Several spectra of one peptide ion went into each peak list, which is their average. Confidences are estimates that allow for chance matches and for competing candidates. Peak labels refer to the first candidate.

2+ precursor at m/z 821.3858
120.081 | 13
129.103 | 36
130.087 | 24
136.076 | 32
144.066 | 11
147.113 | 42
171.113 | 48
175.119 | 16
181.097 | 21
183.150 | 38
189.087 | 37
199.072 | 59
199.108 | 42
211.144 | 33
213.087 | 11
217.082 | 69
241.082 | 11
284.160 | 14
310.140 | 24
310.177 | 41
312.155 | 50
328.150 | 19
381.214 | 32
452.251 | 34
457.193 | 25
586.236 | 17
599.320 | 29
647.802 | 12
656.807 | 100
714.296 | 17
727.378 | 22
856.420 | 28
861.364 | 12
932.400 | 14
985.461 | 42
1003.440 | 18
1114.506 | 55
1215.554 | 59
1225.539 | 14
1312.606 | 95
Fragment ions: 120.081 [immonium F]; 129.103 [y1-H2O]; 130.087 [y1-NH3]; 136.076 [immonium Y]; 147.113 [y1]; 171.113 [int(PT-CO)]; 181.097 [int(PT-H2O)]; 183.150 [int(LP-CO)]; 189.087 [a2]; 199.072 [b2-H2O]; 199.108 [int(PT)]; 211.144 [int(LP)]; 217.082 [b2]; 310.140 [int(PTE-H2O)]; 310.177 [y2]; 312.155 [b3-H2O]; 328.150 [int(PTE)]; 381.214 [y3]; 452.251 [y4]; 457.193 [int(PTEE)]; 586.236 [int(PTEEE)]; 599.320 [y5]; 647.802 [y11-H2O 2+]; 656.807 [y11 2+]; 714.296 [int(PTEEEQ)]; 727.378 [y6]; 856.420 [y7]; 985.461 [y8]; 1114.506 [y9]; 1215.554 [y10]; 1312.606 [y11]
Top candidate: DTLPTEEEQFAAYK [99%]
Molecular formula: C73H108N16O27
Calculated monoisotopic mass: 1640.7570 Da
Order not fixed by the main ion series: D1-T2

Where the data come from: Sampled organism(s): Escherichia coli. The method of fragmentation was HCD.